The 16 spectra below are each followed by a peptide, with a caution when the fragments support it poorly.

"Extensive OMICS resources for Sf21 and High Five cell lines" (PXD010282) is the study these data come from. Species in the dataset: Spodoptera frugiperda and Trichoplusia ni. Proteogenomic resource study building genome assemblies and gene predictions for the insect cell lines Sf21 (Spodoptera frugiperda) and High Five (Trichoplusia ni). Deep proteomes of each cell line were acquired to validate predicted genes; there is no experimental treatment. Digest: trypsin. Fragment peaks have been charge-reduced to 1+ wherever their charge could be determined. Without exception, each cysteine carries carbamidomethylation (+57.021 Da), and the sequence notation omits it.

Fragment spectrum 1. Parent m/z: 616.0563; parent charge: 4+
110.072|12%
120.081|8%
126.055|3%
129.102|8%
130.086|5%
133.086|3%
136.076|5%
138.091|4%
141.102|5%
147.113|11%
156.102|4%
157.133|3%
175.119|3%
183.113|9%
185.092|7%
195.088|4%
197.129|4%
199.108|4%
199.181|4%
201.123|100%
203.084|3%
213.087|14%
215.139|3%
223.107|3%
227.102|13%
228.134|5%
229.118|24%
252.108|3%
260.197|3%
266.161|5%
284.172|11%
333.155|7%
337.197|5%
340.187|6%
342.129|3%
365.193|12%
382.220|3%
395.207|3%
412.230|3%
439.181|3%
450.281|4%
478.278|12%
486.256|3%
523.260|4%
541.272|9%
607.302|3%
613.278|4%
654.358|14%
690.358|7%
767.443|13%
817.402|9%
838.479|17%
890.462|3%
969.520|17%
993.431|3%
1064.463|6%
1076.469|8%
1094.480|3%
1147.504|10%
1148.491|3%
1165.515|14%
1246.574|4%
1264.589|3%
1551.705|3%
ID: DLAGDSPVHGDLDTVMALIEQHK
Reliability: 90%
Other contenders: -
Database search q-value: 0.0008
Measured neutral mass: 2460.196 Da
Labelled peaks: 110.072 (imm H) | 129.102 (y1-H2O) | 130.086 (y1-NH3) | 147.113 (y1) | 185.092 (int SP) | 195.088 (int HG) | 197.129 (int PV) | 201.123 (a2) | 203.084 (int MA) | 229.118 (b2) | 266.161 (y2-H2O) | 284.172 (y2) | 395.207 (y3-NH3) | 412.230 (y3) | 523.260 (y4-H2O) | 541.272 (y4) | 654.358 (y5) | 767.443 (y6) | 838.479 (y7) | 969.520 (y8) | 1064.463 (b11)

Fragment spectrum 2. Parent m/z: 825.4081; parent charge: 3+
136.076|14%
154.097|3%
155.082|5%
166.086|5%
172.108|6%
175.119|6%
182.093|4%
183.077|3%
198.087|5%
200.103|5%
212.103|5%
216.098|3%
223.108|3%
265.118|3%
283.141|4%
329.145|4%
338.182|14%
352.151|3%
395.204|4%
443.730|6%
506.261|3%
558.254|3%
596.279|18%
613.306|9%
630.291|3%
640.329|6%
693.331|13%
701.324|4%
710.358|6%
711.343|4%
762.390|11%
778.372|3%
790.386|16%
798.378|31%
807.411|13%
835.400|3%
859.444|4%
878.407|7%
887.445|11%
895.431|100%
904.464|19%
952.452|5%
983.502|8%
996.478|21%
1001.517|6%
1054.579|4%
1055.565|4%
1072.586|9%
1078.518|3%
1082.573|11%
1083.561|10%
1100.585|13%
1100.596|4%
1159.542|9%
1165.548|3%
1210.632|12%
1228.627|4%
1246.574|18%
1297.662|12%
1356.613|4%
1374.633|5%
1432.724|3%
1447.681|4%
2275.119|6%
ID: QAEQRPPPPVQSYTPPAYEYR
Reliability: 99%
Other contenders: -
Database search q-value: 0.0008
Measured neutral mass: 2473.202 Da
Labelled peaks: 136.076 (imm Y) | 172.108 (a2) | 175.119 (y1) | 182.093 (b2-H2O) | 183.077 (b2-NH3) | 198.087 (int QS-H2O) | 200.103 (b2) | 216.098 (int QS) | 265.118 (int YT) | 329.145 (b3) | 338.182 (y2) | 352.151 (int SYT) | 395.204 (b7-H2O 2+) | 443.730 (b8-H2O 2+) | 558.254 (int PPAYE) | 596.279 (b5-NH3) | 613.306 (b5) | 630.291 (y4) | 693.331 (b6-NH3) | 701.324 (y5) | 710.358 (b6) | 798.378 (y6) | 807.411 (b7) | 878.407 (y7-NH3) | 887.445 (b16 2+) | 895.431 (y7) | 904.464 (b8) | 983.502 (b9-H2O) | 996.478 (y8) | 1001.517 (b9) | 1072.586 (a10) | 1082.573 (b10-H2O) | 1083.561 (b10-NH3) | 1100.585 (b10) | 1159.542 (y9) | 1210.632 (b11-H2O) | 1246.574 (y10) | 1297.662 (b12-H2O) | 1356.613 (y11-H2O) | 1374.633 (y11) | 2275.119 (y19)

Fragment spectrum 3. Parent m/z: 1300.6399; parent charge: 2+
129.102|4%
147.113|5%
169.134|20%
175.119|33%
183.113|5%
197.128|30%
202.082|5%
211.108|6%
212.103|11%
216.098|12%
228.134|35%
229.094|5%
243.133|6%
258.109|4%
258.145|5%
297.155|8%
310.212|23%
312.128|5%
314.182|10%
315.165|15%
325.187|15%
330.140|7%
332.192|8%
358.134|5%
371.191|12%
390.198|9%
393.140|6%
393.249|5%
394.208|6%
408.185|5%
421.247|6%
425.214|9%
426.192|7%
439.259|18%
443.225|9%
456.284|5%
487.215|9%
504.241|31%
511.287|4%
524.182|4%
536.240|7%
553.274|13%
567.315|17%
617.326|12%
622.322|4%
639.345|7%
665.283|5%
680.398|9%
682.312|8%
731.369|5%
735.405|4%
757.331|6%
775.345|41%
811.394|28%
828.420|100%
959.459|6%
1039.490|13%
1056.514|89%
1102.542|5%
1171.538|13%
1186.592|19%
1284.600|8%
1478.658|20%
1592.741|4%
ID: LNSQPVIEQLGSYDPMPNINNEK
Reliability: 50%
Other contenders: INSQPVIEQLGSYDPMPNINNEK (50%)
Measured neutral mass: 2599.265 Da
Labelled peaks under the best match: 129.102 (y1-H2O) | 147.113 (y1) | 169.134 (int PV-CO) | 197.128 (int PV) | 202.082 (int NS) | 211.108 (b2-NH3) | 212.103 (int PN) | 216.098 (int SQ) | 228.134 (b2) | 229.094 (int NN) | 243.133 (int IE) | 258.109 (int EQ) | 258.145 (y2-H2O) | 297.155 (b3-H2O) | 310.212 (int PVI) | 312.128 (int NSQ-H2O) | 315.165 (b3) | 325.187 (int QPV) | 330.140 (int NSQ) | 358.134 (int NNE) | 371.191 (int IEQ) | 390.198 (y3) | 425.214 (b4-H2O) | 443.225 (b4) | 487.215 (y4-NH3) | 504.241 (y4) | 553.274 (int PNINN) | 567.315 (int PVIEQ) | 617.326 (y5) | 622.322 (b6-NH3) | 639.345 (b6) | 680.398 (int PVIEQL) | 682.312 (int PNINNE) | 731.369 (y6) | 735.405 (b7-NH3) | 811.394 (y7-NH3) | 828.420 (y7) | 959.459 (y8) | 1039.490 (y9-NH3) | 1056.514 (y9) | 1171.538 (y10) | 1478.658 (y13)

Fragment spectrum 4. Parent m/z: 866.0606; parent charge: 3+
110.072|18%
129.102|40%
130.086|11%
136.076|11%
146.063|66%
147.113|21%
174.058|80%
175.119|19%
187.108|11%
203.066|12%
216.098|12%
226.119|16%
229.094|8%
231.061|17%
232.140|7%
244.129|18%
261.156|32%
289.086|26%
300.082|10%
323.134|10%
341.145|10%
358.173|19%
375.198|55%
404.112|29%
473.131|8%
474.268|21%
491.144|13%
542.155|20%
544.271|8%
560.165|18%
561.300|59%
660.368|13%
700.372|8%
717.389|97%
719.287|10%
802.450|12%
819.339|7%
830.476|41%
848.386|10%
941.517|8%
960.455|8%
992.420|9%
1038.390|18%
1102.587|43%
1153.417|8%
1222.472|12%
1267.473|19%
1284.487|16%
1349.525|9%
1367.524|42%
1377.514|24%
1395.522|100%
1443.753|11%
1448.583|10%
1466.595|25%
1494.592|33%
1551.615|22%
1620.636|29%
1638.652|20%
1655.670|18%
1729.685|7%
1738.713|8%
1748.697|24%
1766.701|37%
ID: LNGVVLGEYDVRQDPDCEMSDGK
Reliability: 60%
Other contenders: anything else (40%)
Measured neutral mass: 2595.160 Da
Labelled peaks: 129.102 (y1-H2O) | 130.086 (y1-NH3) | 136.076 (imm Y) | 147.113 (y1) | 187.108 (y2-NH3) | 719.287 (y12 2+) | 1038.390 (y9) | 1153.417 (y10) | 1443.753 (b13)

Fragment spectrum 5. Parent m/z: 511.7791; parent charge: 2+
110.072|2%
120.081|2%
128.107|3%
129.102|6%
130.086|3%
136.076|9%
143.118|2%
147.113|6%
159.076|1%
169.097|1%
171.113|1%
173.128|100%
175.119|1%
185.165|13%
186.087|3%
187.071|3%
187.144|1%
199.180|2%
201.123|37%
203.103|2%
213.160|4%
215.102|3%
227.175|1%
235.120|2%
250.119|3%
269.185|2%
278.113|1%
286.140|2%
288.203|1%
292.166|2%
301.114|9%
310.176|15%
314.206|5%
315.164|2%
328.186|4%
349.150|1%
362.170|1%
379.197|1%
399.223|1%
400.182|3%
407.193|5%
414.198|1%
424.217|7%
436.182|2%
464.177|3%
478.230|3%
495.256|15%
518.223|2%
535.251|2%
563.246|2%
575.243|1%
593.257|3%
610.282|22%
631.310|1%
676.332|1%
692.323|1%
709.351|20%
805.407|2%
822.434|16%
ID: SLLVDANYK
Reliability: 99%
Other contenders: -
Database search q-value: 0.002
Measured neutral mass: 1021.544 Da
Labelled peaks: 129.102 (y1-H2O) | 130.086 (y1-NH3) | 136.076 (imm Y) | 147.113 (y1) | 159.076 (int DA-CO) | 173.128 (a2) | 185.165 (int LV-CO) | 186.087 (int AN) | 187.071 (int DA) | 199.180 (int LL-CO) | 201.123 (b2) | 213.160 (int LV) | 215.102 (int VD) | 227.175 (int LL) | 250.119 (int NY-CO) | 278.113 (int NY) | 286.140 (int VDA) | 292.166 (y2-H2O) | 301.114 (int DAN) | 310.176 (y2) | 314.206 (b3) | 328.186 (int LVD) | 349.150 (int ANY) | 399.223 (int LVDA) | 400.182 (int VDAN) | 407.193 (y3-NH3) | 424.217 (y3) | 464.177 (int DANY) | 478.230 (y4-NH3) | 495.256 (y4) | 593.257 (y5-NH3) | 610.282 (y5) | 692.323 (y6-NH3) | 709.351 (y6) | 805.407 (y7-NH3) | 822.434 (y7)

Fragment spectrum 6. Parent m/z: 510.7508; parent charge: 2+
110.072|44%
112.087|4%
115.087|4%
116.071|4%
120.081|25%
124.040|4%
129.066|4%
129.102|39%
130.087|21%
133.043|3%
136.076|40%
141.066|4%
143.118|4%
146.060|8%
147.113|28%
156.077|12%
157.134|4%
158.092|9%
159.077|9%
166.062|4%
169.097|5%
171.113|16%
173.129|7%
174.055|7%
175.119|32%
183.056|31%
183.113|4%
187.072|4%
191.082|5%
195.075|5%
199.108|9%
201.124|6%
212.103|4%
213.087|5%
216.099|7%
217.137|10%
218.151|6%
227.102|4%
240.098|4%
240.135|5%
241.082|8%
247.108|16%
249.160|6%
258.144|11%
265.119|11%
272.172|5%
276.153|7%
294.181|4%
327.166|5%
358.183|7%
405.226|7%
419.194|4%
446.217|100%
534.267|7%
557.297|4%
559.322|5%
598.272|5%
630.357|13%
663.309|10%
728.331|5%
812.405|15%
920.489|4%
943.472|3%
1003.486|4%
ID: none found
Measured neutral mass: 1019.487 Da

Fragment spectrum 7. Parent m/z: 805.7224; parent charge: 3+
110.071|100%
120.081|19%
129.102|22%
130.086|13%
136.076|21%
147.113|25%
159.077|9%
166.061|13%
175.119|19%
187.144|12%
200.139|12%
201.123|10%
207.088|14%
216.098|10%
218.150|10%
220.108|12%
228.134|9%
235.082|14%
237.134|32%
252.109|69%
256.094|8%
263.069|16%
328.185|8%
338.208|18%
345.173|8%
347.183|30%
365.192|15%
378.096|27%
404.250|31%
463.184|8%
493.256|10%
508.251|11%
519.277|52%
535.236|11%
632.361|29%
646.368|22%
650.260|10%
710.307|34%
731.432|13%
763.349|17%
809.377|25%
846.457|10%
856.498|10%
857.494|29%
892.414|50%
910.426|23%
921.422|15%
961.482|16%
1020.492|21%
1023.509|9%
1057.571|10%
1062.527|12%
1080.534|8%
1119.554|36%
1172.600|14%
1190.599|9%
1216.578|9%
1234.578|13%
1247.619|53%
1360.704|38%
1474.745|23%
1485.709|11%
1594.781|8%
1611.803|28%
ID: no confident match
Measured neutral mass: 2414.145 Da

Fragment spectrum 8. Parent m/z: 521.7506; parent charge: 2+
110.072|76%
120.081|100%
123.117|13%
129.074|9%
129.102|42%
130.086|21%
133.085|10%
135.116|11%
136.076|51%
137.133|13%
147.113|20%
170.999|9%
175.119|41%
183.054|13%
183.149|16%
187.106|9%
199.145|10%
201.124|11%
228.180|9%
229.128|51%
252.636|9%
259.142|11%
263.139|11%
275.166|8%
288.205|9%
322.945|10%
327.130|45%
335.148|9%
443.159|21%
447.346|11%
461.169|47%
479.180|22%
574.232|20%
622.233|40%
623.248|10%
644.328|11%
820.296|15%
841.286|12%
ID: none found
Measured neutral mass: 1041.487 Da

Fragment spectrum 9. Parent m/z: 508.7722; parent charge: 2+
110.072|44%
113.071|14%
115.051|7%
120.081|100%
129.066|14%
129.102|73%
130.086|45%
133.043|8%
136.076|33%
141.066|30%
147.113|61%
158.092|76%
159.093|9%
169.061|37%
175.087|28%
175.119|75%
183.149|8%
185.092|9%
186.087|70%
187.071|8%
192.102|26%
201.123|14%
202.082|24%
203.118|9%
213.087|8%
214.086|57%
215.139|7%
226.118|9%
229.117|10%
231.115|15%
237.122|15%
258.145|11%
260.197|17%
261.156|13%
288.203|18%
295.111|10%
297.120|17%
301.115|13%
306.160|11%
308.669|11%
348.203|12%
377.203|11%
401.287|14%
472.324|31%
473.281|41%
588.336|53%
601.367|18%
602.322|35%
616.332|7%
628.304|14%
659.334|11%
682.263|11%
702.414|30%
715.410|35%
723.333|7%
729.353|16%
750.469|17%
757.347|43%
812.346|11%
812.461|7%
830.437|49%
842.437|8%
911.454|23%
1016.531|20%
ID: EGQTEAIIR
Reliability: 99%
Other contenders: -
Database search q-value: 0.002
Measured neutral mass: 1015.530 Da
Labelled peaks: 158.092 (y1-NH3) | 169.061 (b2-H2O) | 175.119 (y1) | 187.071 (b2) | 288.203 (y2) | 297.120 (b3-H2O) | 401.287 (y3) | 472.324 (y4) | 601.367 (y5) | 702.414 (y6) | 812.461 (y7-H2O) | 1016.531 (prec)

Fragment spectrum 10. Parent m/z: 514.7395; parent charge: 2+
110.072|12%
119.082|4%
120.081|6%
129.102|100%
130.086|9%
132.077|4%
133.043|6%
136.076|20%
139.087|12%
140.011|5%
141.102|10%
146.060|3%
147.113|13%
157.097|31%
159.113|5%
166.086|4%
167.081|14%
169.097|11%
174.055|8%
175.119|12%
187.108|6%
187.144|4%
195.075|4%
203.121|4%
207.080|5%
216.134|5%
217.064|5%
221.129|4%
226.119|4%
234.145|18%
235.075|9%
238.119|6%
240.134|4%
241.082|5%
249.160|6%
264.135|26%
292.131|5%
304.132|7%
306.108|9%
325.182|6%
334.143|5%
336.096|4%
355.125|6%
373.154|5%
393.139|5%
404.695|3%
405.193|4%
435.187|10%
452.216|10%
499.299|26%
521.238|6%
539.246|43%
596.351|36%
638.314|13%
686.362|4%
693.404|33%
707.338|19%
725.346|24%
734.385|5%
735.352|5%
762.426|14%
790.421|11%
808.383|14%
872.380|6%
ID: no confident match
Measured neutral mass: 1027.464 Da

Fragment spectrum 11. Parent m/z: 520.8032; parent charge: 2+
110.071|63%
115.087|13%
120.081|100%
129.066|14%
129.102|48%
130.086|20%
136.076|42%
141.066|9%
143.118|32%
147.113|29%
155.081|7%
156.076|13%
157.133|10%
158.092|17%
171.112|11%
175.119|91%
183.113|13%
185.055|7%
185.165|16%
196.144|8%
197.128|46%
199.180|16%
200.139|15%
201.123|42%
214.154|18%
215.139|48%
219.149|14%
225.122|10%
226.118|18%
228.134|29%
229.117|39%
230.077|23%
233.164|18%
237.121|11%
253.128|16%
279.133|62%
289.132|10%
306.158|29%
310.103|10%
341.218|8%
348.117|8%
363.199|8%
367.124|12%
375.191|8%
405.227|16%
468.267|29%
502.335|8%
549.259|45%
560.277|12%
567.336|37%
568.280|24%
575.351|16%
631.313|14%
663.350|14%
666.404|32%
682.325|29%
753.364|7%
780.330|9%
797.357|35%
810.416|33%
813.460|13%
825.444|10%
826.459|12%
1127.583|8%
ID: GGLFVVGHVR
Reliability: 85%
Other contenders: anything else (15%)
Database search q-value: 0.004
Measured neutral mass: 1039.592 Da
Labelled peaks: 110.071 (imm H) | 120.081 (imm F) | 158.092 (y1-NH3) | 175.119 (y1) | 200.139 (a3) | 228.134 (b3) | 468.267 (y4) | 567.336 (y5) | 666.404 (y6)

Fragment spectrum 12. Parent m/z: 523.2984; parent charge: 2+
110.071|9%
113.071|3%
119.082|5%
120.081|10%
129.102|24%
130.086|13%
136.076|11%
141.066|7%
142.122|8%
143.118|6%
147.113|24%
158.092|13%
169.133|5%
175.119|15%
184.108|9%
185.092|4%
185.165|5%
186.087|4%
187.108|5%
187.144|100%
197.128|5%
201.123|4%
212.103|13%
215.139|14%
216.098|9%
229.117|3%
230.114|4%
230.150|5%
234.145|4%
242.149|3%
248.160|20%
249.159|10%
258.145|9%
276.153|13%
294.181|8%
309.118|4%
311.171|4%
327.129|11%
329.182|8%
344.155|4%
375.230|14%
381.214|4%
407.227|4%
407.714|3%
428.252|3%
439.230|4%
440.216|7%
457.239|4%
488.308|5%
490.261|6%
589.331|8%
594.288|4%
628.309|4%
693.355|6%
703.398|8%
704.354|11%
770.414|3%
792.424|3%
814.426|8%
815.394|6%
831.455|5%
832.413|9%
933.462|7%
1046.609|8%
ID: TLQSQLVEK
Reliability: 95%
Other contenders: -
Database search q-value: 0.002
Measured neutral mass: 1044.582 Da
Labelled peaks: 129.102 (y1-H2O) | 130.086 (y1-NH3) | 147.113 (y1) | 187.144 (a2) | 197.128 (b2-H2O) | 215.139 (b2) | 258.145 (y2-H2O) | 276.153 (y2) | 311.171 (int LQS-H2O) | 329.182 (int LQS) | 344.155 (int QSQ) | 407.227 (y7-H2O 2+) | 407.714 (y7-NH3 2+) | 428.252 (int SQLV) | 457.239 (int LQSQ) | 488.308 (y4) | 703.398 (y6) | 814.426 (y7-NH3) | 831.455 (y7)

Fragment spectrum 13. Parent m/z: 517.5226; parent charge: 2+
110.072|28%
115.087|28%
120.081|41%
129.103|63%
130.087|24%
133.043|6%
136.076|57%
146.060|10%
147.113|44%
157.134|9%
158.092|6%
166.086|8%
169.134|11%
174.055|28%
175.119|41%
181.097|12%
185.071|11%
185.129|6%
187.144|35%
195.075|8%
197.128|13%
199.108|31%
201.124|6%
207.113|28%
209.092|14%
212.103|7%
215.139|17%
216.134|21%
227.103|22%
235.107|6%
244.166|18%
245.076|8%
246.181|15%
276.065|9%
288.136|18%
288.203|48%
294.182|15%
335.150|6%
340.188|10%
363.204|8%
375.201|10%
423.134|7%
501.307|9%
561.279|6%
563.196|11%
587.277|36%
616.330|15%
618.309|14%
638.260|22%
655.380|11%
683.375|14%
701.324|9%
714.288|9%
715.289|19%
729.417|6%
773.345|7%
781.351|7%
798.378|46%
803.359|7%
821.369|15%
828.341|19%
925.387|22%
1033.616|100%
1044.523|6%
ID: unassigned
Measured neutral mass: 1033.031 Da

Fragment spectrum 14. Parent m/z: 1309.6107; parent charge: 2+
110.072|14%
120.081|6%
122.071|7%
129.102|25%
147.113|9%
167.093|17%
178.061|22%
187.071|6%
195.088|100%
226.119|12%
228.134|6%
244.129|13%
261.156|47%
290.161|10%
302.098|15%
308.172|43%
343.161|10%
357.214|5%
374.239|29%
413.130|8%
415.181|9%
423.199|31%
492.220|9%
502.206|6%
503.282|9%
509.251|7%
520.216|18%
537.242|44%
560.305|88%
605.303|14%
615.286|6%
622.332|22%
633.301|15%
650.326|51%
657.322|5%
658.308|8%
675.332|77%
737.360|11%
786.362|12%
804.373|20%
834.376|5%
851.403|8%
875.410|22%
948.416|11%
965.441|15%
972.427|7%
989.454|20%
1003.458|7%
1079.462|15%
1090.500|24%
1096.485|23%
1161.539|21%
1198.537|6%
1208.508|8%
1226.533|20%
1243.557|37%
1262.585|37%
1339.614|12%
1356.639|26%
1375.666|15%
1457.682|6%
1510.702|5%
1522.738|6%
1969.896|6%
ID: GHLDNISNNMFITATNAENGELNK selected as M+1
Reliability: 90%
Other contenders: -
Measured neutral mass: 2617.207 Da (M+1 peak)
Labelled peaks: 110.072 (imm H) | 120.081 (imm F) | 129.102 (y1-H2O) | 147.113 (y1) | 167.093 (a2) | 187.071 (int GE) | 195.088 (b2) | 228.134 (int NI) | 244.129 (y2-NH3) | 261.156 (y2) | 290.161 (b3-H2O) | 308.172 (b3) | 343.161 (int LDN) | 357.214 (y3-NH3) | 374.239 (y3) | 423.199 (b4) | 503.282 (y4) | 509.251 (a5) | 520.216 (b5-NH3) | 537.242 (b5) | 560.305 (y5) | 622.332 (a6) | 633.301 (b6-NH3) | 650.326 (b6) | 657.322 (y6-NH3) | 737.360 (b7) | 786.362 (y7-NH3) | 834.376 (b8-NH3) | 851.403 (b8) | 875.410 (y16-NH3 2+) | 948.416 (b9-NH3) | 965.441 (b9) | 1079.462 (b10-NH3) | 1096.485 (b10) | 1226.533 (b11-NH3) | 1243.557 (b11) | 1339.614 (b12-NH3) | 1356.639 (b12) | 1457.682 (b13) | 1510.702 (b14-H2O)

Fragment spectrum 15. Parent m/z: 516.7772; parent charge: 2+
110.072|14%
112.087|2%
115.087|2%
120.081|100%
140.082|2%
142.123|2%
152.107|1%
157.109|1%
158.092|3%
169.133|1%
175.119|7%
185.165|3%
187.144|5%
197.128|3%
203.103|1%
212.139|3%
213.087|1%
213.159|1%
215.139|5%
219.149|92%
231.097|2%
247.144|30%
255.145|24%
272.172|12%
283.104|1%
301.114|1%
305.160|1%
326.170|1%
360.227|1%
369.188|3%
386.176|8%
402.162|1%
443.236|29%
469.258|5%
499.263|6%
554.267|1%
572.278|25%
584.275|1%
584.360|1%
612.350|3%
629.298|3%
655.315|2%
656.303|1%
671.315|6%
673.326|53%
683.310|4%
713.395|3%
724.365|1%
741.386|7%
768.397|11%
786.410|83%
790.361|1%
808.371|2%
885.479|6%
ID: no confident match
Measured neutral mass: 1031.540 Da

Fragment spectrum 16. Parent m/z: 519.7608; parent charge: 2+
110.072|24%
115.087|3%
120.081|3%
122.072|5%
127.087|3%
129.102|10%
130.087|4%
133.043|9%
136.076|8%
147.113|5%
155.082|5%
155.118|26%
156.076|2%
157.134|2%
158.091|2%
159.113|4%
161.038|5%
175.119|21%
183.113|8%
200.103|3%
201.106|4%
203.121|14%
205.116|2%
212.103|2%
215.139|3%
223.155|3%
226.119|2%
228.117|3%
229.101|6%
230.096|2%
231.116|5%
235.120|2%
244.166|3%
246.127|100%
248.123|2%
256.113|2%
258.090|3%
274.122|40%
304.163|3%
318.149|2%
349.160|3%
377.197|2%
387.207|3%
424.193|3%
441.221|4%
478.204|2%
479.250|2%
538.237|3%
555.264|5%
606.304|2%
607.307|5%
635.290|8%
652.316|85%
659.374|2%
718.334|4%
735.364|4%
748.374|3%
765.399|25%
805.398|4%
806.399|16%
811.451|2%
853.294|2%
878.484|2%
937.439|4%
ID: none found
Measured neutral mass: 1037.507 Da